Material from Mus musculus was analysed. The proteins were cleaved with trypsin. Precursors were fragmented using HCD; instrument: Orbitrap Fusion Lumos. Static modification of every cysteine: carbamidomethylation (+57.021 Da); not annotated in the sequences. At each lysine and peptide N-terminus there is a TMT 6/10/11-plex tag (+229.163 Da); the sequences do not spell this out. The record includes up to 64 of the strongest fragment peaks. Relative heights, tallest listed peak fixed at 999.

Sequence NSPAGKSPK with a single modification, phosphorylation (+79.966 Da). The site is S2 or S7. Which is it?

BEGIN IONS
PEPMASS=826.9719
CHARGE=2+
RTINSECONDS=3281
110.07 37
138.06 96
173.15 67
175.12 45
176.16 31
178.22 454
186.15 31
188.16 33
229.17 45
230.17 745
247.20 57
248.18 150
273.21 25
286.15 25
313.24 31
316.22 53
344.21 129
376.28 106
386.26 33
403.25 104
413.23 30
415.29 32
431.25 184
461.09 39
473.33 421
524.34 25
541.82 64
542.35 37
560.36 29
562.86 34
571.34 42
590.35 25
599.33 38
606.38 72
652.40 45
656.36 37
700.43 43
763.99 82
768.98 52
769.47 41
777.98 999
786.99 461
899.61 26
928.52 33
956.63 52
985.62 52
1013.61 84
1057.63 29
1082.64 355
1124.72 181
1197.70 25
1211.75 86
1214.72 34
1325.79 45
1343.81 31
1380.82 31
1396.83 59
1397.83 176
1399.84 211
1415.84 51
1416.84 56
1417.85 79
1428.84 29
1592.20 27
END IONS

It sits on S7: NSPAGKS(ph)PK. b2 at 431.25, b4 at 599.33 and b6 at 1013.61 will fit S7 but will not fit S2.

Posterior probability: 0.99
Matched peaks: 230.17 = intact tag, 316.22 = a1, 344.21 = b1, 376.28 = y1, 403.25 = a2, 413.23 = b2-H2O, 415.29 = GK internal, 431.25 = b2, 473.33 = y2, 541.82 = b7-H3PO4²⁺, 542.35 = y3-H3PO4, 562.86 = y7-H3PO4²⁺, 571.34 = a4, 590.35 = b8-H3PO4²⁺, 599.33 = b4, 606.38 = y8-H3PO4²⁺, 656.36 = b5, 777.98 = prec-H3PO4²⁺, 899.61 = y4-H3PO4, 956.63 = y5-H3PO4, 985.62 = a6, 1013.61 = b6, 1082.64 = b7-H3PO4, 1124.72 = y7-H3PO4, 1211.75 = y8-H3PO4